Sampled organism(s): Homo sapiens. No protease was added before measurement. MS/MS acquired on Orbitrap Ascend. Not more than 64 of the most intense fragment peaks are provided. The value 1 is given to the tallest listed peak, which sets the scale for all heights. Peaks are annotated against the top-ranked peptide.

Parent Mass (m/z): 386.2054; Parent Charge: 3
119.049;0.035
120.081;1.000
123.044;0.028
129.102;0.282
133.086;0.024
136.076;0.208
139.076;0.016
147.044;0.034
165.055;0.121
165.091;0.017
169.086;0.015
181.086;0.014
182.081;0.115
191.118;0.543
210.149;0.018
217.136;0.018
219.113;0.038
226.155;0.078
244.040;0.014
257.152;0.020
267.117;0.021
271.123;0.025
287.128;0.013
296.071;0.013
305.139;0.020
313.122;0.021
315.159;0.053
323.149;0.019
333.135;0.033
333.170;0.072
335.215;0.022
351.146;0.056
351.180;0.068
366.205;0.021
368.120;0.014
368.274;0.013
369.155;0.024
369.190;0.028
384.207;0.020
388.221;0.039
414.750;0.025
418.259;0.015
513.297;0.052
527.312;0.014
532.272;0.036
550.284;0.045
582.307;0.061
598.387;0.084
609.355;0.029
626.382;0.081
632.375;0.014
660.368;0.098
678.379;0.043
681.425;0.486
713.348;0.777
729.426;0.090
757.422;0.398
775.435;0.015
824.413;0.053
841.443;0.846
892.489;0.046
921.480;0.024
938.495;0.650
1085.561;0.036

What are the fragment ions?
- 182.081: y1+
- 313.122: y2+
- 582.307: y4+
- 713.348: y5+
- 841.443: y6+
- 938.495: y7+
- 1085.561: y8+
- 219.113: b2+
- 366.205: b6++
- 824.413: y6-NH3+
- 191.118: a2+
- 226.155: internal PK
- 513.297: internal PKMR
- 532.272: internal MRLM
- 626.382: internal PKMRL
- 757.422: internal PKMRLM
- 120.081: imm F
- 136.076: imm Y

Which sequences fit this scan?
AFPKMRLMY, 0.99

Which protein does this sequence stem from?
Beta-1,3-galactosyltransferase 5 (B3GALT5, Q9Y2C3), residues 2 to 10.